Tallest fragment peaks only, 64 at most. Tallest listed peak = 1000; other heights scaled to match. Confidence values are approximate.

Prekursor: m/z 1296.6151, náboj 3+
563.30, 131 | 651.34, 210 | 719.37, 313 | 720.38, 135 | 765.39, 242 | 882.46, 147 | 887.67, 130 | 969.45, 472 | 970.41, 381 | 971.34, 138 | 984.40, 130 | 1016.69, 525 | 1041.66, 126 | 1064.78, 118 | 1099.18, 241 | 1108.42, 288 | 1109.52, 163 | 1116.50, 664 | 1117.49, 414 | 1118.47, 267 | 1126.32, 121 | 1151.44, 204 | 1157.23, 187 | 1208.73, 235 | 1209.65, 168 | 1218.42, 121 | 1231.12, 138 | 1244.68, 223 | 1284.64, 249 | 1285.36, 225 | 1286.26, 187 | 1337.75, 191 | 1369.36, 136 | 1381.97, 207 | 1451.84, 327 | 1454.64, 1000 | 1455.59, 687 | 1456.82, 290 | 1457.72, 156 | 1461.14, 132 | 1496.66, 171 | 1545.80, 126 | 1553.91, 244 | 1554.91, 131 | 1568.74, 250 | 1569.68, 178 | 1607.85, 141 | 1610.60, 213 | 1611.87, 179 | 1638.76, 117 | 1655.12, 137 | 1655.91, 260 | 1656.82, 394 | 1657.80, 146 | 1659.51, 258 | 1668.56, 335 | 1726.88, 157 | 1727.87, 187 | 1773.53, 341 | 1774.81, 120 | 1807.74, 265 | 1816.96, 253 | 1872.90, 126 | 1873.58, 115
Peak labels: 563.30 [y5]; 719.37 [y7 +GV]; 969.45 [y9 +SY]; 1116.50 [y10 +F]; 1244.68 [y11 +Q]; 1454.64 [y13 +PL]; 1568.74 [y14 +N]; 1655.91 [y15 +S]; 1726.88 [y16 +A]; 1381.97 [y24++]; 1553.91 [y27++ +QTD]; 1610.60 [y28++ +I]; 1638.76 [y15-NH3]; 651.34 [b6-H2O]; 765.39 [b7-NH3]; 1496.66 [b13-NH3]; 1774.81 [b15-NH3]; 1208.73 [b21-H2O++]; 882.46 [y8 or a8]; 720.38 [y7 isotope]; 1117.49 [y10 isotope]; 1455.59 [y13 isotope]; 1569.68 [y14 isotope]; 1727.87 [y16 isotope]
Call: QQSPIDIQTDKVC[Carbamidomethyl]YDQELASNPLQFSYGVC[Carbamidomethyl]QGAK
Estimated probability: 0.90
Not ruled out: n/a
PTMs: carbamidomethylation on C13 and carbamidomethylation on C30 | Intensity explained: 46% | Bonds covered: 12 of 33 | Residues whose order the peaks leave open: Q1-D6, Q8-D10, K11-L18, P22-L23, S26-Y27, G28-V29, C30-K34

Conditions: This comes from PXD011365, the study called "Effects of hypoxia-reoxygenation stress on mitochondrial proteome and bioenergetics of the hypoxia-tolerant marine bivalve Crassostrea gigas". The sample under study is from Magallana gigas. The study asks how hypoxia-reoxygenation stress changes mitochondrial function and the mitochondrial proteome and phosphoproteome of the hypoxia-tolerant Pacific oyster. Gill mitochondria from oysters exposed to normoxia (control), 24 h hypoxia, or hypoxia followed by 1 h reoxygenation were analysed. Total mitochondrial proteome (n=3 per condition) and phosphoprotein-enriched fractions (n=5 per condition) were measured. The sample: material: gill mitochondria; extract: phosphoprotein-enriched mitochondrial proteins. Protease used: trypsin. Fragment m/z values are accurate only to about 0.5.